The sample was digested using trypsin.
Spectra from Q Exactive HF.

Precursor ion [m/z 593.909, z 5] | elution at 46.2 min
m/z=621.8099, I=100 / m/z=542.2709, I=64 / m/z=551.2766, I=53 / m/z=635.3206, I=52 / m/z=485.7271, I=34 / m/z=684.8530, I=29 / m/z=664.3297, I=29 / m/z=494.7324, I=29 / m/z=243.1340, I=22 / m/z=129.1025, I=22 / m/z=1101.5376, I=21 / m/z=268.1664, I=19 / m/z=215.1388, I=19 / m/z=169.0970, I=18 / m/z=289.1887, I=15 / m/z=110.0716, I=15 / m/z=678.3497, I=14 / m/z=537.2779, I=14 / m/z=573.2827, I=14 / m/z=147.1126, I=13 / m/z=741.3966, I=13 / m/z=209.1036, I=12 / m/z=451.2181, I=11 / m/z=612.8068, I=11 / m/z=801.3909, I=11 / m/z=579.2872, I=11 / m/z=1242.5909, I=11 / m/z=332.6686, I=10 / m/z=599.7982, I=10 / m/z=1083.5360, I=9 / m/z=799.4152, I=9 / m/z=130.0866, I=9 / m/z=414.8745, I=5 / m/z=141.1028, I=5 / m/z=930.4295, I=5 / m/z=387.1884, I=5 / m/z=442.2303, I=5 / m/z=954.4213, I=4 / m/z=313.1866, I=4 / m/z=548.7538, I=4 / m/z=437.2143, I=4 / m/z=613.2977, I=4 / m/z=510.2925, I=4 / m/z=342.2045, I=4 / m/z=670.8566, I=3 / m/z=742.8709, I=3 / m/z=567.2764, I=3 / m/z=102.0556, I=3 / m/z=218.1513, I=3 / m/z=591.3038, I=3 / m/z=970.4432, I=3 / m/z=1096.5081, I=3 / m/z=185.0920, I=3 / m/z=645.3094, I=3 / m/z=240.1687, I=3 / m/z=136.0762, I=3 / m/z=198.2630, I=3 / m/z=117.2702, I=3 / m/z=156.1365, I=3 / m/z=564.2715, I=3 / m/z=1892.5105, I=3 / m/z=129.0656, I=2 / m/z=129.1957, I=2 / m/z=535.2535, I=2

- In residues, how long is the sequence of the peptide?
  Its length is 27 residues.

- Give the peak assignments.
  147.11: y1 +K
218.15: y2 +A
289.19: y3 +A
567.28: y5 +YD
664.33: y6 +P
332.67: y6++
801.39: y7 +H
930.43: y8 +E
573.28: y10++ +SK
621.81: y11++ +P
414.87: y11+++
678.35: y12++ +I
742.87: y13++ +E
799.42: y14++ +L
209.10: b2 +HA
437.21: b4 +LD
645.31: b6 +AH
387.19: b7++ +Q
451.22: b8++ +Q
494.73: b9++ +S
1101.54: b10 +I
551.28: b10++
599.80: b11++ +P
635.32: b12++ +A
684.85: b13++ +V
741.40: b14++ +L
129.10: y1-H2O
130.09: y1-NH3
564.27: y10-H2O++
612.81: y11-H2O++
613.30: y11-NH3++
970.44: b9-H2O
485.73: b9-H2O++
1083.54: b10-H2O
542.27: b10-H2O++
141.10: int PA-CO
169.10: int PA
185.09: int PS
215.14: int LE-CO
243.13: int LE
268.17: int PAV
313.19: int PSK
342.20: int VLE
442.23: int PSKE
510.29: int PAVLE
579.29: int PSKEH
102.06: Imm-E
110.07: Imm-H
136.08: Imm-Y

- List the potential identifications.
  #1 HALDAHQQSIPAVLEIPSKEHPYDAAK (prob. 99%)

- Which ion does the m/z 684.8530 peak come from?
  The annotation at m/z 684.8530 is b13++, which stands for the first 13 residues (HALDAHQQSIPAV), charge 2+.

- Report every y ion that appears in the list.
  y1, y2, y3, y5, y6, y7, y8, y10, y11, y12, y13 and y14.

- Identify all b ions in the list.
  b2, b4, b6, b7, b8, b9, b10, b11, b12, b13 and b14.